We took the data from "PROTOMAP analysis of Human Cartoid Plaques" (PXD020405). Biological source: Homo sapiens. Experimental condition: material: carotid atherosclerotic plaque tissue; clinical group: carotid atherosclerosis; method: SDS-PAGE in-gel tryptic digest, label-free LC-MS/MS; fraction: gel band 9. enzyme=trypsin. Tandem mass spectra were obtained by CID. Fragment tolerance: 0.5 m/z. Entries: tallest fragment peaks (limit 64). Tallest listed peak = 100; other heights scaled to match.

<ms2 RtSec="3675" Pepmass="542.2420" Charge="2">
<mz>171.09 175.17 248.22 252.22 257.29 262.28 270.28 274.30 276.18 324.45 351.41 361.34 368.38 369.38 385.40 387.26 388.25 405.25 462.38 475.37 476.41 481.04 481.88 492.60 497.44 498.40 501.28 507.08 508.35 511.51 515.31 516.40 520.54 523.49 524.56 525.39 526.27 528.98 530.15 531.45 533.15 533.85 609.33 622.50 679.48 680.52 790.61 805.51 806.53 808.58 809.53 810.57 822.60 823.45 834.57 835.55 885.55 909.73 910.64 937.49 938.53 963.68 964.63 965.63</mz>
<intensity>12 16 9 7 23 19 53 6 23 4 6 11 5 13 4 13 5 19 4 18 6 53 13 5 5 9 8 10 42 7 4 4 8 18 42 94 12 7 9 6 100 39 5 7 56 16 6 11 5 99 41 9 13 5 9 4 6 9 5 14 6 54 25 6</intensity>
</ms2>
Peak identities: 248.22 a2, 262.28 y2, 276.18 b2, 361.34 y3, 387.26 b3-18, 405.25 b3, 462.38 b4, 475.37 y4, 476.41 y4 13C, 533.15 p-18(2+), 609.33 b5, 622.50 y5, 679.48 y6, 680.52 y6 13C, 790.61 y7-18, 805.51 b7-17, 806.53 b7-17 13C, 808.58 y7, 809.53 y7 13C, 822.60 b7, 823.45 b7 13C, 937.49 b8, 938.53 b8 13C
Hits: {"C(pam)TEGFNVDK": "90%"}
Elemental formula: C45H70N12O17S
Theoretical neutral mass: 1082.4703 Da
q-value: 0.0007
Protein match: Vitronectin (VTN, P04004)
Protein's organism: Homo sapiens
Neutral mass: 1082.469 Da
Order not fixed by the main ion series: C1-T2